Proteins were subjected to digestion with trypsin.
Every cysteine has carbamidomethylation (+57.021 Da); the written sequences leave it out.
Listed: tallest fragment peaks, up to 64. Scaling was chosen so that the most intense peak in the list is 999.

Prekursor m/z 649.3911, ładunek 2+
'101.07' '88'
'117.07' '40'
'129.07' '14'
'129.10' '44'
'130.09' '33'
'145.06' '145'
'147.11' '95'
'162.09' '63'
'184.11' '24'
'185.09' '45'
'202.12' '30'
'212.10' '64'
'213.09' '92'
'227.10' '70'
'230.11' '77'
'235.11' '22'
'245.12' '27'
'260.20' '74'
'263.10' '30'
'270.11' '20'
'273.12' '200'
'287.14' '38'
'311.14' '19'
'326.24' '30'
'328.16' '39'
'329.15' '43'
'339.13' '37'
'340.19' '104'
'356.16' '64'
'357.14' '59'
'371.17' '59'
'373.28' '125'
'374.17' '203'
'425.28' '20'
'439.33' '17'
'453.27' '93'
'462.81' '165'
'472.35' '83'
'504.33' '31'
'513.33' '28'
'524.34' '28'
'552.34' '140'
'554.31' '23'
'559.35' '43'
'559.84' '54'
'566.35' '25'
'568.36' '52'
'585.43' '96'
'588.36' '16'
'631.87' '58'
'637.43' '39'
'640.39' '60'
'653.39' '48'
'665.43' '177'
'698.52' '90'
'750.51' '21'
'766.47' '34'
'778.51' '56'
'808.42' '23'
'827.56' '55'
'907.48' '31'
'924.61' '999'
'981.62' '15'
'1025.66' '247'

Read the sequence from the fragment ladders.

Precursor m/z 649.3911 at 2+ works out to 1296.768 Da neutral mass.

y series, C-terminal residue first, counted from water plus a proton (19.018):
y1 147.11: +128.09 = K
y2 260.20: +113.09 = L/I
y3 373.28: +113.08 = L/I
y4 472.35: +99.07 = V
y5 585.43: +113.08 = L/I
y6 698.52: +113.09 = L/I
y7 827.56: +129.04 = E
y8 924.61: +97.05 = P
y9 1025.66: +101.05 = T
Delta (MH+ - last y): 272.11 = a stretch of undetermined residues

b-ion ladder, read starting at the N-terminus, from a single proton (1.007):
b2 145.06: +144.05 = perhaps G + S (order unknown)
b3 273.12: +128.06 = Q
b4 374.17: +101.05 = T

That gives (144.05 Da)QTPELLVLLK; these steps do not settle the rest. Each L may be isoleucine.

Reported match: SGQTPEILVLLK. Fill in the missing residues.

Gap 144.05 -> SG (144.053)
Its calculated mass is 1296.765 Da, and the precursor gives 1296.768.

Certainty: very high
What each peak is:
- a2, 117.07
- y1-18, 129.10
- y1-17, 130.09
- b2, 145.06
- y1, 147.11
- internal QT-28, 202.12
- internal QT-18, 212.10
- internal PE, 227.10
- internal QT, 230.11
- a3, 245.12
- y2, 260.20
- b3, 273.12
- internal GQT, 287.14
- internal ILV, 326.24
- internal PEI, 340.19
- b4-18, 356.16
- b4-17, 357.14
- y3, 373.28
- b4, 374.17
- internal ILVL, 439.33
- internal PEIL, 453.27
- y8(2+), 462.81
- y4, 472.35
- y9-18(2+), 504.33
- y9(2+), 513.33
- internal PEILV, 552.34
- y10-18(2+), 568.36
- y5, 585.43
- precursor-18(2+), 640.39
- internal PEILVL, 665.43
- y6, 698.52
- b8-18, 808.42
- y7, 827.56
- b9-18, 907.48
- y8, 924.61
- y9, 1025.66